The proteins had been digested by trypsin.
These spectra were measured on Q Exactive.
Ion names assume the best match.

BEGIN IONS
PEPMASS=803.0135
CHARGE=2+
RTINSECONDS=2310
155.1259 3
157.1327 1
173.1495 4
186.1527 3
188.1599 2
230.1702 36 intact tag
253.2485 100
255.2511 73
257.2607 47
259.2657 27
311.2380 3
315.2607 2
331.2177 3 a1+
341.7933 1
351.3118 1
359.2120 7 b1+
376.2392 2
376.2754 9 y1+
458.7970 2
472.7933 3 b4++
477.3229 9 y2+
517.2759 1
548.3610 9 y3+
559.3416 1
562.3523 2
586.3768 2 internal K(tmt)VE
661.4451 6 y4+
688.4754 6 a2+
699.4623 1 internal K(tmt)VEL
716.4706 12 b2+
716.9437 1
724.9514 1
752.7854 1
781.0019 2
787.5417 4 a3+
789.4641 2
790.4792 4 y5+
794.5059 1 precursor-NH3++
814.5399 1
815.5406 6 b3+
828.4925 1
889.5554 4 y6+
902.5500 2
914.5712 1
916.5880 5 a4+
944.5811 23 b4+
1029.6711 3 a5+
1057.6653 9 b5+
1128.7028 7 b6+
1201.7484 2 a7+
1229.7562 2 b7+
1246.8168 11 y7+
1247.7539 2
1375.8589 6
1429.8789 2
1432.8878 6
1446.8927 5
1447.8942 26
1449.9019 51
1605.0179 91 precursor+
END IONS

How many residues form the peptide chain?
8 residues in total.

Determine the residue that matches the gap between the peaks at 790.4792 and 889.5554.
Taking the difference yields 99.0762, in agreement with valine (V), residue mass 99.0684.

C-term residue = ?
Lysine, i.e. K.

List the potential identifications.
#1 (tmt)-EK(tmt)VELATK(tmt)	0.99

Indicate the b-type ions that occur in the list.
b1, b2, b3, b4, b5, b6 and b7.